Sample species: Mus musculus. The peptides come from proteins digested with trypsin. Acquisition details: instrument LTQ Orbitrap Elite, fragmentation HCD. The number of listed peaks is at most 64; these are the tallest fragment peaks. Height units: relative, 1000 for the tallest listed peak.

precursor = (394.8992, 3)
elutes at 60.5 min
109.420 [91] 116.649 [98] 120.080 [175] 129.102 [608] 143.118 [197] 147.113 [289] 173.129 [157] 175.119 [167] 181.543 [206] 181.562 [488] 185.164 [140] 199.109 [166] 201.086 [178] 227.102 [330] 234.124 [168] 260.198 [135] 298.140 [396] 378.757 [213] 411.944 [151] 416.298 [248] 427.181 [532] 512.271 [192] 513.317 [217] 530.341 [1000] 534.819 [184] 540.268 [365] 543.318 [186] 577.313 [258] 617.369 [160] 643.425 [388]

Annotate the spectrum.
y1-H2O = 129.10, y1 = 147.11, a2 = 199.11, internal-EA = 201.09, b2 = 227.10, b3 = 298.14, y6++ = 378.76, y3 = 416.30, b4 = 427.18, a5 = 512.27, y4-NH3 = 513.32, y4 = 530.34, b5 = 540.27, y9++ = 543.32, y5 = 643.43

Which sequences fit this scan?
PEAELLNLRK (99%)

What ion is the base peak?
At m/z 530.341: y4, corresponding to the last 4 residues (NLRK), charge 1+.